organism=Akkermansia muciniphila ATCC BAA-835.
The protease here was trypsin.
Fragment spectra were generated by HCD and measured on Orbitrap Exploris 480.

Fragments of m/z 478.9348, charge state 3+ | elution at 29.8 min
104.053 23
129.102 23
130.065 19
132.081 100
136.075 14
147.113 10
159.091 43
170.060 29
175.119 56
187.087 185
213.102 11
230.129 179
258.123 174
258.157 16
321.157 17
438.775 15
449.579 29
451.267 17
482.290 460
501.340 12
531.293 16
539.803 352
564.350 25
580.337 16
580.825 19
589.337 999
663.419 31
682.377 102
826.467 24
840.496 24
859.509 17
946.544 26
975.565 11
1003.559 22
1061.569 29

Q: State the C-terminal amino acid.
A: Arginine, i.e. R.

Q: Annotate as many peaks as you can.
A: 175.119 -> y1 | 451.267 -> y3 | 564.350 -> y4 | 663.419 -> y5 | 438.775 -> y7^2+ | 482.290 -> y8^2+ | 539.803 -> y9^2+ | 589.337 -> y10^2+ | 682.377 -> y11^2+ | 258.123 -> b2 | 321.157 -> y2-17 | 859.509 -> y7-17 | 946.544 -> y8-17 | 1061.569 -> y9-17 | 531.293 -> y9-17^2+ | 580.337 -> y10-18^2+ | 580.825 -> y10-17^2+ | 230.129 -> a2 | 136.075 -> imm(Y) | 159.091 -> imm(W)

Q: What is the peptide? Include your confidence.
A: {"AWVDSGRVLLYR": "very high, 99%"}

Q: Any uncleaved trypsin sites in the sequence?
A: 1 (after R7).